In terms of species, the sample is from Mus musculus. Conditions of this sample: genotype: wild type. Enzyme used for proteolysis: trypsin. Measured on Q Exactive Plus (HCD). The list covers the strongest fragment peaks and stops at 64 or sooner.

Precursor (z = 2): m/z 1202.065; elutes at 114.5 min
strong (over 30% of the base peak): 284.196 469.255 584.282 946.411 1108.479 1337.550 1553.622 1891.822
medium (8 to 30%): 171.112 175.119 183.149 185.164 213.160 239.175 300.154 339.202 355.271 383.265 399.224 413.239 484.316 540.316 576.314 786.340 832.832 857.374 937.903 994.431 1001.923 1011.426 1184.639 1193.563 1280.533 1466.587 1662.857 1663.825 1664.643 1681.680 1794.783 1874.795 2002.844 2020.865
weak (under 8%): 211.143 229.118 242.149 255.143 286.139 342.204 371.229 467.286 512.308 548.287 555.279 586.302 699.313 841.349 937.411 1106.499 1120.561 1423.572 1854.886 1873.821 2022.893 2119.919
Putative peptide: GIIVEPIQSEGGDNHASDDFFR
Confidence in the match: firm
Modifications: none; Molecular formula: C104H155N29O37; Monoisotopic mass: 2402.1139 Da; Bonds covered: 18 of 21; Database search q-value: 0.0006; Order not shown by the fragments: G1-I2, G12-D13
Fragment assignments: y17 at 1891.822, b3 at 284.196, y17²⁺ at 946.411, y14 at 1553.622, y9 at 1108.479, y3 at 469.255, y12 at 1337.550, y4 at 584.282, y6 at 786.340, y7 at 857.374, y18 at 2020.865, b4 at 383.265, y1 at 175.119, int(PIQ) at 339.202, b2 at 171.112, y13 at 1466.587, y15-NH3 at 1664.643, y15-NH3²⁺ at 832.832, y17-NH3 at 1874.795, y15 at 1681.680, y8 at 994.431, int(PI-CO) at 183.149, y17-NH3²⁺ at 937.903, y18-H2O²⁺ at 1001.923, int(IV-CO) at 185.164, y11 at 1280.533, a4 at 355.271, int(IV) at 213.160, y18-H2O at 2002.844, y16 at 1794.783, b5 at 512.308, int(IQ) at 242.149, int(VE) at 229.118, y15²⁺ at 841.349, y19 at 2119.919, int(IVE) at 342.204, y17-H2O at 1873.821, y17-H2O²⁺ at 937.411, b21-NH3²⁺ at 1106.499, int(PI) at 211.143, y5 at 699.313, int(PIQSE) at 555.279